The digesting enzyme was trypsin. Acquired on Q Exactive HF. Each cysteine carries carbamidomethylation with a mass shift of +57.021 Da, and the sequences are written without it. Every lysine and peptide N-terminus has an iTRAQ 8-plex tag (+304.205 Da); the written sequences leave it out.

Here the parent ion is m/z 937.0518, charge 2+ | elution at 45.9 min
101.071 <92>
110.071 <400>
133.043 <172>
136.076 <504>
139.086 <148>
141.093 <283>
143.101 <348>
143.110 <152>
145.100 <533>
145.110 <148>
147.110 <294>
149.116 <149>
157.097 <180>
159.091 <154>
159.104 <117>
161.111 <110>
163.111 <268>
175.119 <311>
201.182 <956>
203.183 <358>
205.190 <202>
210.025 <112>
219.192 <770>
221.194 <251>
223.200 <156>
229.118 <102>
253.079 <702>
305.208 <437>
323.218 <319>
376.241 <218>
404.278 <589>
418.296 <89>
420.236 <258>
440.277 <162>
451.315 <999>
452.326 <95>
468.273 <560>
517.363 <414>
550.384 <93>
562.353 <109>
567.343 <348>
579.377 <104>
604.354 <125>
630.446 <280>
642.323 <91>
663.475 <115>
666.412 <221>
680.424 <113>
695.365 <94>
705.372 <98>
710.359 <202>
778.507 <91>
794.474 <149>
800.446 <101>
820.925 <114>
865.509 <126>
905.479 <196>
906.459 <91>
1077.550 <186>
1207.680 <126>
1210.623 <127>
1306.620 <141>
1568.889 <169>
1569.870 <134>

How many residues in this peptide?
It has 12 residues.

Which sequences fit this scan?
1) YVVSGGLDDLVK	very high

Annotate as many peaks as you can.
451.32 = y1, 468.27 = b1, 136.08 = Y immonium, 567.34 = b2, 666.41 = b3, 440.28 = a1, 1210.62 = b9, 1207.68 = y9, 604.35 = y9++, 663.48 = y3, 550.38 = y2, 778.51 = y4

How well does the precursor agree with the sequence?
The calculated value is m/z 937.0482, and the resulting error is +3.9 ppm.

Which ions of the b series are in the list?
b1, b2, b3 and b9.

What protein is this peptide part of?
Putative WD repeat-containing protein 61 (C7M84_010017, A0A423T607), residues 70 to 81; number of other genes with the same peptide: 1.